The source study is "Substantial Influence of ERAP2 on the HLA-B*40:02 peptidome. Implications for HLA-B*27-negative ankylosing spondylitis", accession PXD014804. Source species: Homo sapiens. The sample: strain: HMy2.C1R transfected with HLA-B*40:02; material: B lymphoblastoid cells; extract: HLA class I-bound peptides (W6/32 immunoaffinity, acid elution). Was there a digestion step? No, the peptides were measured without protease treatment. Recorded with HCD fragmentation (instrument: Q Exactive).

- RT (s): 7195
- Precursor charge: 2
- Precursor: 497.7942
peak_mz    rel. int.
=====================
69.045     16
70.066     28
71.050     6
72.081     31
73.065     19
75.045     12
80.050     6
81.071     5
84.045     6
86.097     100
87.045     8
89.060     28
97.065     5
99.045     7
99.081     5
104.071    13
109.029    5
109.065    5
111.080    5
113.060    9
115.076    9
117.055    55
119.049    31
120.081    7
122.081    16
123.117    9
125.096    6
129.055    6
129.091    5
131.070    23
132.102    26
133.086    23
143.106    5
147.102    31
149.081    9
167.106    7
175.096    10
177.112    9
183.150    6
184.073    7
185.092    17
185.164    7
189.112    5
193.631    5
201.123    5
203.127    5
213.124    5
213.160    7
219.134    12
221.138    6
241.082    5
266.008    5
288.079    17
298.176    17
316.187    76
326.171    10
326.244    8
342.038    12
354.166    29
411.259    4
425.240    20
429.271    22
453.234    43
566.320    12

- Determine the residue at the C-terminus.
  Residue: leucine or isoleucine (L/I).

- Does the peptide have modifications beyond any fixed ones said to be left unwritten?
  Yes: cyclisation to pyroglutamate on the N-terminus.

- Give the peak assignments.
  86.097 = imm. L/I | 316.187 = y3+ | 453.234 = b4+ | 72.081 = imm. V | 354.166 = b3+ | 70.066 = imm. P | 132.102 = y1+ | 429.271 = y4+ | 425.240 = a4+ | 298.176 = y3-H2O+ | 185.092 = internal PS | 219.134 = y2+ | 566.320 = b5+ | 326.171 = a3+ | 326.244 = internal IVI | 213.160 = internal IV | 185.164 = internal IV-CO | 84.045 = a1+ | 241.082 = b2+ | 201.123 = y2-H2O+ | 411.259 = y4-H2O+

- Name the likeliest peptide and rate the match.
  1) [-17.0265]-QEIVILPSL, 99%

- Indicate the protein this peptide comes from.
  Spastin (SPAST, Q9UBP0), residues 355 to 363.

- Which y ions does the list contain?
  y1, y2, y3 and y4.